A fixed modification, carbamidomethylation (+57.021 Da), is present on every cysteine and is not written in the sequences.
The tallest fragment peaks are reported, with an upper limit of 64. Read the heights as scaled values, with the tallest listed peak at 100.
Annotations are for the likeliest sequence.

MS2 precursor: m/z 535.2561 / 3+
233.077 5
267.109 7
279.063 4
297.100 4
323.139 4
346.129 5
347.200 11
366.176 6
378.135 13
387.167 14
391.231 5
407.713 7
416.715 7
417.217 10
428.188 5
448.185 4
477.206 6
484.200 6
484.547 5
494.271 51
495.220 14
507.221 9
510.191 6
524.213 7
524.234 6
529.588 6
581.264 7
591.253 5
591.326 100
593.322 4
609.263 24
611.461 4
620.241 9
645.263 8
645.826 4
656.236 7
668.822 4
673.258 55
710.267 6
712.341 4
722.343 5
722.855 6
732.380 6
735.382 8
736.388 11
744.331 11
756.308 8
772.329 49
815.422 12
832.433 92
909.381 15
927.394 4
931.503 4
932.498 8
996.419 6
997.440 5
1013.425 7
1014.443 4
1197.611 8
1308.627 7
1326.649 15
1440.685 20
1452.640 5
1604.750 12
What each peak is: y(3) = 347.200, y(4) = 494.271, y(5) = 591.326, y(7) = 735.382, y(8) = 832.433, y(8)++ = 416.715, y(9) = 931.503, y(13) = 1440.685, b(5) = 673.258, b(6) = 772.329, b(9) = 1013.425, b(9)++ = 507.221, y(8)-H2O++ = 407.713, y(12)-NH3 = 1308.627, y(13)-NH3++ = 712.341, b(5)-NH3 = 656.236, b(8)-NH3 = 909.381, b(9)-NH3 = 996.419, a(5) = 645.263, a(6) = 744.331, precursor-NH3+++ = 529.588, internal PFTA = 417.217
Call: YN[Deamidated]EQHVPGSPFTAR
Chance of being right: 50%
Alternative assignments: YNEQ[Deamidated]HVPGSPFTAR [45%]
Too few site-determining ions to place the modification firmly.
Species: Homo sapiens
Neutral mass: 1602.746 Da

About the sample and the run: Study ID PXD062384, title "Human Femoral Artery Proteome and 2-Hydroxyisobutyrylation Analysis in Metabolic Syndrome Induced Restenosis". This one is from Homo sapiens. Peptides were generated by digestion with trypsin. Measurements were performed with timsTOF Pro as the instrument. The software merged each recognised isotope cluster into one peak at charge 1.